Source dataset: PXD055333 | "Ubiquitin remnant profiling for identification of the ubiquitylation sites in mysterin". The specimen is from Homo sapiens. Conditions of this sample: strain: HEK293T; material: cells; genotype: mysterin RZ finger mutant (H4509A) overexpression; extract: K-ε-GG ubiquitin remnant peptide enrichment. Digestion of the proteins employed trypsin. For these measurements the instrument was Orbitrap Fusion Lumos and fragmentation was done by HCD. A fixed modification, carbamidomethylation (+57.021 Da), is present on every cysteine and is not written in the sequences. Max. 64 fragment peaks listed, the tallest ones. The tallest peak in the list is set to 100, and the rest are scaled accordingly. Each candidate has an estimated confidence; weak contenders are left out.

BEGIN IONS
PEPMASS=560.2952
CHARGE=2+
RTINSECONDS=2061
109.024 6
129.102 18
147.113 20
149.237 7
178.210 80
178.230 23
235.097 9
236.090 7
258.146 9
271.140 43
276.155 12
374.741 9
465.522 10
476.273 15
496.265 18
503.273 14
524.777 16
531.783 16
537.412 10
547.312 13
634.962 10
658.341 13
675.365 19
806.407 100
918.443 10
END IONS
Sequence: AK(+114.04)MQASIEK
Match probability: 0.99
Modified residues: a diglycine remnant of ubiquitin on K2; Bonds covered: 7 of 8; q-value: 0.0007; From protein: Nucleophosmin (NPM1, P06748)
Annotation:
y1+: 147.113
y2+: 276.155
y4+: 476.273
y5+: 547.312
y6+: 675.365
y7+: 806.407
y8++: 524.777
y1-H2O+: 129.102
y2-H2O+: 258.146
y6-NH3+: 658.341